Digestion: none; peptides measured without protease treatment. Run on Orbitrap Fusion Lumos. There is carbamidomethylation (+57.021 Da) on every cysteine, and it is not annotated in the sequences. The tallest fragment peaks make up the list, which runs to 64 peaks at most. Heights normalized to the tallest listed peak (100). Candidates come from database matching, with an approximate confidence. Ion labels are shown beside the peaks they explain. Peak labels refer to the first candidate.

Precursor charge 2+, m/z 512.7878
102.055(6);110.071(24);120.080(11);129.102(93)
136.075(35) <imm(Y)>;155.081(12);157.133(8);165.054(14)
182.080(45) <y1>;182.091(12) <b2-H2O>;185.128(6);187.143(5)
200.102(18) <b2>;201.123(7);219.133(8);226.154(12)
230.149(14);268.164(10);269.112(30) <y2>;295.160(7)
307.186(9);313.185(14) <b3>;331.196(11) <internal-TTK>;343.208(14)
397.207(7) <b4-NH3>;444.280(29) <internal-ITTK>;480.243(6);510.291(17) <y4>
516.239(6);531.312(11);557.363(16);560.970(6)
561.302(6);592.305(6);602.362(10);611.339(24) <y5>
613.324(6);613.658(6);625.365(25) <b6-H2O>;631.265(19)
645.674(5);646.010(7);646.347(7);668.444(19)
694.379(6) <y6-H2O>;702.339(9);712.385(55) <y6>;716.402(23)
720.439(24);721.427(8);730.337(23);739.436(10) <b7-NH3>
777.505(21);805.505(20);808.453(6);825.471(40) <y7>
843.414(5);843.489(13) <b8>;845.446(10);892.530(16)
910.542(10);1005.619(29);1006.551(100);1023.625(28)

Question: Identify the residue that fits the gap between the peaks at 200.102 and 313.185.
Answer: Subtraction gives 113.083, which matches the residue mass of leucine or isoleucine (L/I) (113.084).

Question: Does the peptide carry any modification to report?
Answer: No, none.

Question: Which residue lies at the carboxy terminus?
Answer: It is tyrosine (Y).

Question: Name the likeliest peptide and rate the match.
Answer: QAITTKISY - almost certain, 99%

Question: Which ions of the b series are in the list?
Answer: b2, b3 and b8.